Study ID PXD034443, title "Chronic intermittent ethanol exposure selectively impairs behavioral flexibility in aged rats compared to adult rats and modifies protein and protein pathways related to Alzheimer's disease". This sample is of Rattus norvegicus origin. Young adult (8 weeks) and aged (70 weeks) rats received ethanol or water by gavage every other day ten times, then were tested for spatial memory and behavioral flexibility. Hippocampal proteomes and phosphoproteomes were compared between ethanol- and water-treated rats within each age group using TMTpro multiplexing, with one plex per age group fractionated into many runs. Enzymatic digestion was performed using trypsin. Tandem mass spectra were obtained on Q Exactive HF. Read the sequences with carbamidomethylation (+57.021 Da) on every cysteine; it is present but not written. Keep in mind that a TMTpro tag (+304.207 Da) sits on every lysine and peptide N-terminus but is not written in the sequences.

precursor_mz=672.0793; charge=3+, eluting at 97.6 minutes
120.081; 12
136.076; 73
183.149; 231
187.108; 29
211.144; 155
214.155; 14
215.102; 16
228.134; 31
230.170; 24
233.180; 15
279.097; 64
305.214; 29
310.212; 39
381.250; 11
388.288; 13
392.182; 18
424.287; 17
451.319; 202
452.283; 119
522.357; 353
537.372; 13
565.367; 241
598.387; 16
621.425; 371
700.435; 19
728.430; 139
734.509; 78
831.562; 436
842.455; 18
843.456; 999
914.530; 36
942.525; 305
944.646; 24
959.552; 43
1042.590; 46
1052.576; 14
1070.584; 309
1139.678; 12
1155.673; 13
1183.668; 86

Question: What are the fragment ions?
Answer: 451.32 [y1]; 522.36 [y2]; 621.43 [y3]; 734.51 [y4]; 831.56 [y5]; 944.65 [y6]; 452.28 [b1]; 565.37 [b2]; 728.43 [b3]; 843.46 [b4]; 942.53 [b5]; 1070.58 [b6]; 1183.67 [b7]; 1052.58 [b6-H2O]; 424.29 [a1]; 537.37 [a2]; 700.44 [a3]; 914.53 [a5]; 1042.59 [a6]; 1155.67 [a7]; 183.15 [int. LP-CO]; 187.11 [int. DV-CO]; 211.14 [int. LP]; 215.10 [int. DV]; 228.13 [int. VQ]; 279.10 [int. YD]; 310.21 [int. PIV]; 381.25 [int. PIVA]; 392.18 [int. LYD]; 120.08 [F immonium]; 136.08 [Y immonium]; 305.21 [tag ion]

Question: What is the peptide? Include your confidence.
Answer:
- FLYDVQLPIVAK [99%]